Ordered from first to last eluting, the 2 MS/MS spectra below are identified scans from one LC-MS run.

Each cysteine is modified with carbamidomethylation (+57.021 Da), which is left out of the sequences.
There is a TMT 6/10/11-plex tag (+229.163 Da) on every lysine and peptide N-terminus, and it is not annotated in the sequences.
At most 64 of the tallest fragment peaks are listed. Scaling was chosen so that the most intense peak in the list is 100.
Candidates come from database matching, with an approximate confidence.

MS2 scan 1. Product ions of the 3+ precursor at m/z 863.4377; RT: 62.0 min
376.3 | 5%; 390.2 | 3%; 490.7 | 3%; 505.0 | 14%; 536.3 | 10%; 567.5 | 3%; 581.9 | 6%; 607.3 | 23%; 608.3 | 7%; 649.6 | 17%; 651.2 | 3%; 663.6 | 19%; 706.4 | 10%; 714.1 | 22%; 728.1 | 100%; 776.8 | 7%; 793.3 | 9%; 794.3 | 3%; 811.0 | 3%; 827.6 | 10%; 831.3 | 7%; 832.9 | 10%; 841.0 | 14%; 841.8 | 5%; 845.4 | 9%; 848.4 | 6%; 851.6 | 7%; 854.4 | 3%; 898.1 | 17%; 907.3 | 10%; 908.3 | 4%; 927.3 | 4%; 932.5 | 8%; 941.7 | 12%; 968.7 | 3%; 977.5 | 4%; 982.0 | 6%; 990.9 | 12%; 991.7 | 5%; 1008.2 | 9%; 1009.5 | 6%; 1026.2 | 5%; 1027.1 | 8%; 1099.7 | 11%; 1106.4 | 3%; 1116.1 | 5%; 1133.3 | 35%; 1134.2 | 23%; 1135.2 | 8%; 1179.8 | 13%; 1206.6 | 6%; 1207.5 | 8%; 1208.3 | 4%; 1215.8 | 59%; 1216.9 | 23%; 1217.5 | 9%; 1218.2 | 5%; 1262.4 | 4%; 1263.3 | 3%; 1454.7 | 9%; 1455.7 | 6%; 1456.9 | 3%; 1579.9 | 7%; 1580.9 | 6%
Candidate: CTCKPGYEPENSVACK isolated at M+1 - confident
Molecular formula: C101[13C]12H182N25[15N]3O34S3 | Bonds covered: 12 of 15 | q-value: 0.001 | Protein: Ephrin type-B receptor 1 (EPHB1, P54762) | Residues: 253-268 | Taxon: Homo sapiens
Ions assigned: y1 (376.3), b1 (390.2), b4(2+) (505.0), y2 (536.3), y8(2+) (567.5), b6(2+) (581.9), y3 (607.3), y3 isotope (608.3), b3 (651.2), b7(2+) (663.6), y4 (706.4), b8(2+) (728.1), y5 (793.3), y5 isotope (794.3), b10(2+) (841.0), b11(2+) (898.1), y6 (907.3), y6 isotope (908.3), b12-H2O(2+) (932.5), b12(2+) (941.7), b13-H2O(2+) (982.0), b13(2+) (990.9), y15(2+) (1099.7), b15(2+) (1106.4), y8 (1133.3), y8 isotope (1134.2), y9 (1262.4), y9 isotope (1263.3), b8 (1454.7), b8 isotope (1455.7), y12 (1579.9), y12 isotope (1580.9)

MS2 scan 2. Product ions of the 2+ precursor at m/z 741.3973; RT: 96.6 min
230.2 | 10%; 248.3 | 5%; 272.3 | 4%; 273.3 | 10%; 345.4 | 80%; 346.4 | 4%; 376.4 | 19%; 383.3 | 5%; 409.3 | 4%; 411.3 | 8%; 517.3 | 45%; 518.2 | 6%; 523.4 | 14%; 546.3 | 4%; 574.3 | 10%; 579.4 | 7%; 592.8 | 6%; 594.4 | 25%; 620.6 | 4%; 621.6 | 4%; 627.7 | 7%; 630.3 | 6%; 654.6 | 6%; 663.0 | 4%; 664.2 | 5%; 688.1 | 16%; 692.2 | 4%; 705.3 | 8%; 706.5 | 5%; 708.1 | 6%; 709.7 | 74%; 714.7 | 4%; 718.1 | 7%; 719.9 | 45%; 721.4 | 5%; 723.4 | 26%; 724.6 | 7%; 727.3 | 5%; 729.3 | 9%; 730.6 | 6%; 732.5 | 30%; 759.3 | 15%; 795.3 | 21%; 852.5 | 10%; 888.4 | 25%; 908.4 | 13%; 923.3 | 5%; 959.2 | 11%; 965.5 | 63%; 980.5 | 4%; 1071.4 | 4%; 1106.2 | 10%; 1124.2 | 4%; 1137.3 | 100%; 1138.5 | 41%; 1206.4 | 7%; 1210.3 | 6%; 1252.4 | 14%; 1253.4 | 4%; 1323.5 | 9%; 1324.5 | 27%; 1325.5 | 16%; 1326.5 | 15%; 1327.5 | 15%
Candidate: N[+0.9840]GDLEEAFK - confident
Molecular formula: C60[13C]8H106N12[15N]2O22 | Bonds covered: 7 of 8 | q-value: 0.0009 | Protein: DNA excision repair protein ERCC-6-like (ERCC6L, Q2NKX8) | Residues: 34-42 | Taxon: Homo sapiens
Ions assigned: b1 (345.4), y1 (376.4), b3 (517.3), b3 isotope (518.2), y2 (523.4), y3 (594.4), b4 (630.3), y4-H2O (705.3), y4 (723.4), y4 isotope (724.6), prec-H2O(2+) (732.5), b5 (759.3), y5 (852.5), b6 (888.4), y6 (965.5), y8 (1137.3)

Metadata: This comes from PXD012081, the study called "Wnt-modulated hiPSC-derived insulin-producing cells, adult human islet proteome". The sample is from Homo sapiens. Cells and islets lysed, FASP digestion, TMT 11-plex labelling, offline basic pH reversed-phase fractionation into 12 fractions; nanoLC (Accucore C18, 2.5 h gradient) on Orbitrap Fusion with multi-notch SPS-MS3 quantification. Cleaved with trypsin. Instrument and fragmentation method: Orbitrap Fusion, CID. Low-resolution MS/MS; allow 0.5 m/z on fragment masses.